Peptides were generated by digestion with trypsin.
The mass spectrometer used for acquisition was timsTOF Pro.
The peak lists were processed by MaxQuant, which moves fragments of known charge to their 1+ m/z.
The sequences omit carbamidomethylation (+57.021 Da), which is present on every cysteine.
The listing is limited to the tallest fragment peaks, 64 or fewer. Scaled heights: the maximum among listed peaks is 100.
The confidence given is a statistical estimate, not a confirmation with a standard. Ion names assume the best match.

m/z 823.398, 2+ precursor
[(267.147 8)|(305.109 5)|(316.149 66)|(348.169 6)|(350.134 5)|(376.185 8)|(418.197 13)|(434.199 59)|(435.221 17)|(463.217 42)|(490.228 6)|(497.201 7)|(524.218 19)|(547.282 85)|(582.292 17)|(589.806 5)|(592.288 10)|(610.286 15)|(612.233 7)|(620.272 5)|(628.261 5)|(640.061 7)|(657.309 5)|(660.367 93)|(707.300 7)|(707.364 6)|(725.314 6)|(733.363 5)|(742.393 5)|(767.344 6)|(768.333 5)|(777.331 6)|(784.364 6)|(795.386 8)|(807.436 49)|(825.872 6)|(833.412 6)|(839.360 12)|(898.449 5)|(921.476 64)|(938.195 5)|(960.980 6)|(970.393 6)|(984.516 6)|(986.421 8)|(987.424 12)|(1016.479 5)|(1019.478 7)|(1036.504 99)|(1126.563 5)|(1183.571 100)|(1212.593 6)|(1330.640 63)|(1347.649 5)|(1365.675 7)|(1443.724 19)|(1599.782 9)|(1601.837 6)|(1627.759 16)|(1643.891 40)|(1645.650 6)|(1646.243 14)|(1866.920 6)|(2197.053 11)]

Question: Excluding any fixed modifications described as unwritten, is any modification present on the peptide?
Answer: None to report.

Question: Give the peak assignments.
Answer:
ion	m/z
y4	434.20
y5 +I	547.28
y6 +I	660.37
y7 +F	807.44
y8 +N	921.48
y9 +D	1036.50
y10 +F	1183.57
y10^2	592.29
y11 +F	1330.64
y12 +I	1443.72
b3 +SDI	316.15
b4 +F	463.22
b5 +F	610.29
b6 +D	725.31
b7 +N	839.36
b8 +F	986.42
b10 +II	1212.59
y9-NH3	1019.48
y11-NH3^2	657.31
b6-H2O	707.30
a4	435.22
a5	582.29
internal DIF	376.19
internal DNFI	490.23

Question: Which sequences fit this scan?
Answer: SDIFFDNFIISGDR (0.99)

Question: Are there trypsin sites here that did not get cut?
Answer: No missed cleavages.